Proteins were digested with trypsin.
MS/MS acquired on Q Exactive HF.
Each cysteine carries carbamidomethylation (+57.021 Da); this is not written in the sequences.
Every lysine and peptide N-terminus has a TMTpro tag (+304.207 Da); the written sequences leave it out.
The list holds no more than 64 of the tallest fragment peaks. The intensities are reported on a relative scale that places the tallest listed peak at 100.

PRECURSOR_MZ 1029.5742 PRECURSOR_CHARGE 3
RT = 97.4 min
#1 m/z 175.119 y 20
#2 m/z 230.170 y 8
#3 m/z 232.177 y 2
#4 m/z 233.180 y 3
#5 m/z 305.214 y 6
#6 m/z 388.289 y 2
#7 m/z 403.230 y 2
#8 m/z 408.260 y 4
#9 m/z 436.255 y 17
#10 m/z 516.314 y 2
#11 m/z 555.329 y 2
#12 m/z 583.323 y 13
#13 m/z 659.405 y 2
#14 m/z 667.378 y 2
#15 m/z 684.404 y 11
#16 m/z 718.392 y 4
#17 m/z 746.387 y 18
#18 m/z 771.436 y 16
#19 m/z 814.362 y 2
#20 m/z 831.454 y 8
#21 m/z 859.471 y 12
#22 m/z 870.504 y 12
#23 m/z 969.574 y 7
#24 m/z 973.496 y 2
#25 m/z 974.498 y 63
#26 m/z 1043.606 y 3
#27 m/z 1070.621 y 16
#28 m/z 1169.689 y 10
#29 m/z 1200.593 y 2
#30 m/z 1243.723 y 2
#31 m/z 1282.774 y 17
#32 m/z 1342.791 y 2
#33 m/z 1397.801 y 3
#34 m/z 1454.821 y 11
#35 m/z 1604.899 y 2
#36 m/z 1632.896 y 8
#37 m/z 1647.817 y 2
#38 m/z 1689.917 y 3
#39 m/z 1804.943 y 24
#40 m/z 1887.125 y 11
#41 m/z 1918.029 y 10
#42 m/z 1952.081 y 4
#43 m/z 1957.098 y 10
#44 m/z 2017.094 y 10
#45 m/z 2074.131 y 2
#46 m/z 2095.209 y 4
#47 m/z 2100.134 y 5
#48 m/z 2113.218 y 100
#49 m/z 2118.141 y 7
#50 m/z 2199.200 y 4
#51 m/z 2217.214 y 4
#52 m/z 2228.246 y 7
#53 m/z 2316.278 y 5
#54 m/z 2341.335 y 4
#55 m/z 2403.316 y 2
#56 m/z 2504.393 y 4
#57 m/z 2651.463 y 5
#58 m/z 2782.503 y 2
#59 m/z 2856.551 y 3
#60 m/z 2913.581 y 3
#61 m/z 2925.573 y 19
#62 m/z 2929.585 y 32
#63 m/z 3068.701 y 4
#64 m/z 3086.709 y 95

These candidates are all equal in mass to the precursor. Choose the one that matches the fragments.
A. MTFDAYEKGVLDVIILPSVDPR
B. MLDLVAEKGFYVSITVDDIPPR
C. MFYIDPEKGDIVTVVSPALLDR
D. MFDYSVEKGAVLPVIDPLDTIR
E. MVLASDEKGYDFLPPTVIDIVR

MFYIDPEKGDIVTVVSPALLDR, listed as C. b and y ions matched in the spectrum: 4 for A, 3 for B, 33 for C, 5 for D and 5 for E.

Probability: 0.99
Fragment annotation: 175.119: y1 | 305.214: intact tag | 403.230: y3 | 408.260: a1 | 436.255: b1 | 516.314: y4 | 555.329: a2 | 583.323: b2 | 659.405: int PEK | 667.378: y6-NH3 | 684.404: y6 | 718.392: a3 | 746.387: b3 | 771.436: y7 | 831.454: int PEKGD | 859.471: b4 | 870.504: y8 | 969.574: y9 | 974.498: b5 | 1070.621: y10 | 1169.689: y11 | 1200.593: b7 | 1282.774: y12 | 1397.801: y13 | 1454.821: y14 | 1604.899: a8 | 1632.896: b8 | 1689.917: b9 | 1804.943: b10 | 1887.125: y15 | 1918.029: b11 | 2017.094: b12 | 2095.209: y17-H2O | 2100.134: b13-H2O | 2113.218: y17 | 2118.141: b13 | 2199.200: b14-H2O | 2217.214: b14 | 2228.246: y18 | 2316.278: b15 | 2341.335: y19 | 2403.316: b16 | 2504.393: y20 | 2651.463: y21 | 3086.709: precursor